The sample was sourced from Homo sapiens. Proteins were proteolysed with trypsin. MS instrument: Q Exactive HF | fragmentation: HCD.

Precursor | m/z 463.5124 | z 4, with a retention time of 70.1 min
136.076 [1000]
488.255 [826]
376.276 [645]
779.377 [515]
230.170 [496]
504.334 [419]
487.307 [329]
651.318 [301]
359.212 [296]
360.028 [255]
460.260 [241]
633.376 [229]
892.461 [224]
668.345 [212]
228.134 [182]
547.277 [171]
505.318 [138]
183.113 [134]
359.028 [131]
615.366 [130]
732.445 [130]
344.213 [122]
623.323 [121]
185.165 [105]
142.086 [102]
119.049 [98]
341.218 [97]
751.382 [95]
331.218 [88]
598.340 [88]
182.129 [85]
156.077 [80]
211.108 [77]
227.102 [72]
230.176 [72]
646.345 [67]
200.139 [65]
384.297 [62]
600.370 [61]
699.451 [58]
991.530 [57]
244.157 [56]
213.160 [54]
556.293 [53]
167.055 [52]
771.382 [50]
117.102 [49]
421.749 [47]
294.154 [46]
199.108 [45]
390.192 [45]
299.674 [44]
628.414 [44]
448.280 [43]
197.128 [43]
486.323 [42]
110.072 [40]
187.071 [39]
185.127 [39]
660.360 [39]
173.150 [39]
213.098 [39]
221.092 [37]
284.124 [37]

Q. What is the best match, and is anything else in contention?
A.
#1 [TMT6plex]-EEYQLVQVEQK[TMT6plex] (prob. 0.99)

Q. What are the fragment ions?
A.
| m/z | ion |
|---|---|
| 136.08 | immonium Y |
| 185.17 | int(LV-CO) |
| 200.14 | int(VQ-CO) |
| 213.16 | int(LV) |
| 228.13 | int(VQ) |
| 230.17 | intact tag |
| 244.16 | y2-NH3++ |
| 331.22 | a1 |
| 341.22 | int(QLV) |
| 359.21 | b1 |
| 376.28 | y1 |
| 421.75 | y5-H2O++ |
| 460.26 | a2 |
| 486.32 | y2-H2O |
| 487.31 | y2-NH3 |
| 488.26 | b2 |
| 504.33 | y2 |
| 615.37 | y3-H2O |
| 623.32 | a3 |
| 633.38 | y3 |
| 651.32 | b3 |
| 732.45 | y4 |
| 751.38 | a4 |
| 779.38 | b4 |
| 892.46 | b5 |
| 991.53 | b6 |

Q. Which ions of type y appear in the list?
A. y1, y2, y3 and y4.

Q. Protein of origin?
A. Nucleolar RNA helicase 2 (DDX21, Q9NR30), residues 545 to 555.

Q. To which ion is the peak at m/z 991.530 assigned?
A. The ion observed at m/z 991.530 is b6. It represents the first 6 residues (EEYQLV), charge 1+.

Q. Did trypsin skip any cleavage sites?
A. No, none.